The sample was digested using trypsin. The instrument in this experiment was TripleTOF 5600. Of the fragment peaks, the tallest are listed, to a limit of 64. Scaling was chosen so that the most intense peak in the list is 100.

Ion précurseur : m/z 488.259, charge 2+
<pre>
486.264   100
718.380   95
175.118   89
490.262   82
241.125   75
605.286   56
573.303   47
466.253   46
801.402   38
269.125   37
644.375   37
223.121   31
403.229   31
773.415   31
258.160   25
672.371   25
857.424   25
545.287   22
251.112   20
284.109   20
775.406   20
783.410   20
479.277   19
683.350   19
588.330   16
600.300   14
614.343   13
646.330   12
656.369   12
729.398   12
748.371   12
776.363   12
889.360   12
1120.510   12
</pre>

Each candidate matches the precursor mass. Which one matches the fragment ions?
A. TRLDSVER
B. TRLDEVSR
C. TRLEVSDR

Best fit: A
The matched b and y ions number 10 for A, 7 for B and 5 for C.

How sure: 0.90
Fragment annotation:
mz,ion
175.118,y1
403.229,y3
490.262,y4
605.286,y5
718.380,y6
258.160,b2
486.264,b4
573.303,b5
672.371,b6
801.402,b7
241.125,b2-NH3
783.410,b7-H2O
644.375,a6
773.415,a7